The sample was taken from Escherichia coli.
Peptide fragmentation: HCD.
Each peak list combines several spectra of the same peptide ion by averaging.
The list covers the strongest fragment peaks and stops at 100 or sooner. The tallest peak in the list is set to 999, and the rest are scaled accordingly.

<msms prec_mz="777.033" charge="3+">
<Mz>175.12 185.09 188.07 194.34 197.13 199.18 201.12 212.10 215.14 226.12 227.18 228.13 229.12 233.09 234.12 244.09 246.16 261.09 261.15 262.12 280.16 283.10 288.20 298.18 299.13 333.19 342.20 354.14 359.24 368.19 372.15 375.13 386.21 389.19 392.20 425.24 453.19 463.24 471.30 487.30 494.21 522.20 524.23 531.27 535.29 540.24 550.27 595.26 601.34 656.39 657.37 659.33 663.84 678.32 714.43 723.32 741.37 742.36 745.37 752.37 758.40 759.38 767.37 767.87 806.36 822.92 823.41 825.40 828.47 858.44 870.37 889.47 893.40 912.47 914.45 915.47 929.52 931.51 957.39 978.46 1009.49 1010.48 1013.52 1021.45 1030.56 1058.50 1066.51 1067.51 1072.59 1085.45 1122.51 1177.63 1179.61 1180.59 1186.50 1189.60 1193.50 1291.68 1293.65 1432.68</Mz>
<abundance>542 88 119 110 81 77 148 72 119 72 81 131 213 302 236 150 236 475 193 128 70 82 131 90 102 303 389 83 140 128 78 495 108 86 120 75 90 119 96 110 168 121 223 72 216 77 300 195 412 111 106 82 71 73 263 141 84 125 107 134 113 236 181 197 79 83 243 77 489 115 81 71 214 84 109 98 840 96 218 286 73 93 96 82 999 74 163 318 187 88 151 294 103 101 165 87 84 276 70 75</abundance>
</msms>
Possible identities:
#1 IDLLTDSGTGAVTQSM[+15.9949]QAAMM[+15.9949]R (0.50)
#2 IDLLTDSGTGAVTQSM[+15.9949]QAAM[+15.9949]MR (0.50)
Localization is not certain.
Protein match: Tryptophanase (tnaA, P0A853); Position in protein: 48-69
Ion assignments under the best match: y1 (175.12) | y3 (453.19) | y4 (524.23) | y5 (595.26) | y6 (723.32) | y7 (870.37) | y8 (957.39) | y9 (1085.45) | y10 (1186.50) | b2 (229.12) | b3 (342.20) | b7 (758.40) | y5-CH4SO (531.27) | y6-CH4SO (659.33) | y7-CH4SO (806.36) | y8-CH4SO (893.40) | y9-CH4SO (1021.45) | y10-CH4SO (1122.51) | a2 (201.12)